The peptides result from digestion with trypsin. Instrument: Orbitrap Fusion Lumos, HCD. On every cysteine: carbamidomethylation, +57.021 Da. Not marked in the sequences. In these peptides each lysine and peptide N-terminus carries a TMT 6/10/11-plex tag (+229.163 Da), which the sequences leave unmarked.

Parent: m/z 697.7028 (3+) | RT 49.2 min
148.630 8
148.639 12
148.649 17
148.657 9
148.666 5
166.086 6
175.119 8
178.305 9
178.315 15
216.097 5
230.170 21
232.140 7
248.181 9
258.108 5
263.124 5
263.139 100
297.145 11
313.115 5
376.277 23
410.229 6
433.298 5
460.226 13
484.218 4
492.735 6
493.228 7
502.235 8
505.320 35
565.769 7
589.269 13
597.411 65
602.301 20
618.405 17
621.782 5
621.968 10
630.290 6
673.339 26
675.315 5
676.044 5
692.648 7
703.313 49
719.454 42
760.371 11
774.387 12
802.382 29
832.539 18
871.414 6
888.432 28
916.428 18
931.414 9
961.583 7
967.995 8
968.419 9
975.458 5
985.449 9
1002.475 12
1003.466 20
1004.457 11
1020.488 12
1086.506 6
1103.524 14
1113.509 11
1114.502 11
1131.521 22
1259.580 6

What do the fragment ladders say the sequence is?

The precursor has m/z 697.7028 and charge 3+, which gives a neutral mass of 2090.087 Da.

Beginning at water plus a proton (19.018), read the y ions from the C-terminus:
y1 376.277: +357.259 = K(+229.16)
y2 505.320: +129.043 = E
y3 618.405: +113.085 = L/I
y4 719.454: +101.049 = T
y5 832.539: +113.085 = L/I
y6 961.583: +129.044 = E
What is left from the last y ion to MH+: 1129.51 = unidentified residues

b ladder, starting at 1.007 for a proton, read from the N-terminus:
b? 602.301: +601.294 = unidentified residues
b? 673.339: +71.038 = A
b? 760.371: +87.032 = S
b? 888.432: +128.061 = Q
b? 1002.475: +114.043 = N
b? 1259.580: +257.105 = maybe A + W, or E + Q; order not shown

The complement of y 961.583 lies 128.04 from b 1002.475: Q

Reading, N- to C-terminus: [601.294]ASQNQELTLEK (unresolved stretches are given as masses). Leu and Ile weigh the same, so both are written L.

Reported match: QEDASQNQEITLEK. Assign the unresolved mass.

Gap 601.294 -> [TMT6plex]-QED (601.291)
The peptide's calculated mass is 2090.090 Da.

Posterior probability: 99%
Marked peaks:
intact tag 230.170
y1 376.277
y2 505.320
b3 602.301
y3 618.405
b4 673.339
y4 719.454
b5 760.371
y5 832.539
b6 888.432
y6 961.583
b7-17 985.449
b7 1002.475
b8-17 1113.509
b8-17+i 1114.502
b9 1259.580